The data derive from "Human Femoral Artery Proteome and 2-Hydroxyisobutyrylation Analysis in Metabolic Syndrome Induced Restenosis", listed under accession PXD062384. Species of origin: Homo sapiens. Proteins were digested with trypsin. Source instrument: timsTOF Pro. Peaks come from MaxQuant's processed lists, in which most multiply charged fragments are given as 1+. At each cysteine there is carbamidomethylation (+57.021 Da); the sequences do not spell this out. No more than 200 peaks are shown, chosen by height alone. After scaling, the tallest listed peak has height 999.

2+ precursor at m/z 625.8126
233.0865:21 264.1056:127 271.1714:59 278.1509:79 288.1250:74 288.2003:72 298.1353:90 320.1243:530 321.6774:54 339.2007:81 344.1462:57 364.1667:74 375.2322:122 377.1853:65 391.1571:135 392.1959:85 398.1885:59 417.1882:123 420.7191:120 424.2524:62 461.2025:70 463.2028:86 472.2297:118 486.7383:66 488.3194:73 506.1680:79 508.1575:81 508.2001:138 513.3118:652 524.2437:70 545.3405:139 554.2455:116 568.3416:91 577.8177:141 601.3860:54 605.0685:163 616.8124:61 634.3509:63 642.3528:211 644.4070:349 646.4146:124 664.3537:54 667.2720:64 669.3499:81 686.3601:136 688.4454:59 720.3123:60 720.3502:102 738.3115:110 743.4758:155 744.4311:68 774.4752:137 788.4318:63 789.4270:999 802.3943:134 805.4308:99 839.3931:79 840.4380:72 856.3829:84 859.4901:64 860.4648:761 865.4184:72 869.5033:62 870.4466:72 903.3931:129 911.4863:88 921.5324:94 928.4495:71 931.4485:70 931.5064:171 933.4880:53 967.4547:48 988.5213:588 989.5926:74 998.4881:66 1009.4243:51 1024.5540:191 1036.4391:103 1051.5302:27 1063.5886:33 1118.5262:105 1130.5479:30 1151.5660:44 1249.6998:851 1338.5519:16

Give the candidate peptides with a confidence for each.
DFGAAFEPLQR (99%)

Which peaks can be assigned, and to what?
789.4270 -> y6 | 860.4648 -> y7 | 513.3118 -> y4 | 988.5213 -> y9 | 320.1243 -> b3 | 642.3528 -> y5 | 931.5064 -> y8 | 391.1571 -> b4 | 738.3115 -> b7 | 339.2007 -> internal PLQ | 616.8124 -> p-H2O(2+) | 720.3123 -> b7-H2O | 321.6774 -> y5(2+)

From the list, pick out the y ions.
y4, y5, y6, y7, y8 and y9.